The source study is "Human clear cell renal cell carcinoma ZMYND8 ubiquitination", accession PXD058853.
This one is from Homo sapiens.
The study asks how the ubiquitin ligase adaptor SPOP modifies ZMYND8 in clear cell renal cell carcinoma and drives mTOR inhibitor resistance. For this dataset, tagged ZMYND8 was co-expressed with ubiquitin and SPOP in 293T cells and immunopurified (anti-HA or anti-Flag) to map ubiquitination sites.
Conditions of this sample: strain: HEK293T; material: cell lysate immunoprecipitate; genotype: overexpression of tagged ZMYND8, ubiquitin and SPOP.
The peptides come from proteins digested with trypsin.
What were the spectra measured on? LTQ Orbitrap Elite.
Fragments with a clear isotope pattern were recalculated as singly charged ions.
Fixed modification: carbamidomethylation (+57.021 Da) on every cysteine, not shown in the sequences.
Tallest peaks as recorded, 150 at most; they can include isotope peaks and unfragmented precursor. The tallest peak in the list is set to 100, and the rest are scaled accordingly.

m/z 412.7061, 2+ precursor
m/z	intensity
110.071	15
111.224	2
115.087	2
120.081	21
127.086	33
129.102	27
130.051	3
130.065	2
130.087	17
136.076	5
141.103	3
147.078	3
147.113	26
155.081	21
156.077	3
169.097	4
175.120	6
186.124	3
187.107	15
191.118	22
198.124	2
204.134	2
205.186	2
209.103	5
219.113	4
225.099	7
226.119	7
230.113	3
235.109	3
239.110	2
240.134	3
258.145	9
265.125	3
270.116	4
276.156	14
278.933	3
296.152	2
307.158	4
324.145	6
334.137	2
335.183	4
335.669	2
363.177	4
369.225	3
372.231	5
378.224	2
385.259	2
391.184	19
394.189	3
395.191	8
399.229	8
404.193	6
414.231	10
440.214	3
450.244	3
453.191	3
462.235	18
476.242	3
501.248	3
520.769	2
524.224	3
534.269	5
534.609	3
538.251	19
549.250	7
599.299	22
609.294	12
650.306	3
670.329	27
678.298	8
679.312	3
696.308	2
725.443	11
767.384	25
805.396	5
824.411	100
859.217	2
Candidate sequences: {"GPAHWEK": "99%"}
Elemental formula: C38H53N11O10
Calculated monoisotopic mass: 823.3977 Da
Protein match: Protein FAM98A (FAM98A, Q8NCA5)
Precursor neutral mass: 823.398 Da
Residues the ladder does not order: none
Labelled peaks: 110.071 imm. H; 127.086 a2; 129.102 y1-H2O; 130.087 y1-NH3; 147.113 y1; 155.081 b2; 198.124 a3; 226.119 b3; 258.145 y2-H2O; 276.156 y2; 335.183 a4; 335.669 y5^2; 363.177 b4; 404.193 precursor-NH3^2; 453.191 internal-HWE; 462.235 y3; 524.224 internal-AHWE; 599.299 y4; 650.306 a6; 670.329 y5; 678.298 b6; 767.384 y6